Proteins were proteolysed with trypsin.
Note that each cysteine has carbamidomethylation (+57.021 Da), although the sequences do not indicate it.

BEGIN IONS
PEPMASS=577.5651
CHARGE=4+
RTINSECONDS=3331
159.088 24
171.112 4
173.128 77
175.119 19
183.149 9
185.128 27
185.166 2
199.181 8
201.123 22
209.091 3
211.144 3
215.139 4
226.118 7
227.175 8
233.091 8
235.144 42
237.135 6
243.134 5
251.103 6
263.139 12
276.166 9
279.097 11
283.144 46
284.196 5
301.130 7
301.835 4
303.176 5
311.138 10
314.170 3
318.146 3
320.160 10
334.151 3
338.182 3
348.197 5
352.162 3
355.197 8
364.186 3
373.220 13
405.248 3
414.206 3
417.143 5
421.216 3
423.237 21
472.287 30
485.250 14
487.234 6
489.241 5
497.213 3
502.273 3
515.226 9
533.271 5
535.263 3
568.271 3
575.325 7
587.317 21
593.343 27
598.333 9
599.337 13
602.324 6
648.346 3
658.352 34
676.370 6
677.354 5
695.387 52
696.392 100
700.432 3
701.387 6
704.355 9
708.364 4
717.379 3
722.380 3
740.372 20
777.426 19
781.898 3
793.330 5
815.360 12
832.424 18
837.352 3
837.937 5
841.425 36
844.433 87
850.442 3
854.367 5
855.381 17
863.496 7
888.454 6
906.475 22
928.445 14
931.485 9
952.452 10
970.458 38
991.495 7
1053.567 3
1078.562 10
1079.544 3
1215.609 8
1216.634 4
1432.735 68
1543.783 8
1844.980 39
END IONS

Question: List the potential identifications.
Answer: {"TVYVGILEPEKFVQENTGRK": "almost certain, 99%"}

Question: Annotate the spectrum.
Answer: a2 (173.128) | y12 (1432.735) | y16 (1844.980) | b2 (201.123) | y7 (832.424) | y9 (1078.562) | int. YVG (320.160) | y8 (931.485) | y6 (704.355) | int. PEK (355.197) | y13-18 (1543.783) | y5 (575.325) | int. GIL (284.196) | y14^2 (837.937) | y12-17^2 (708.364) | b3 (364.186) | b5-18 (502.273)

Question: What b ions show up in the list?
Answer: b2 and b3.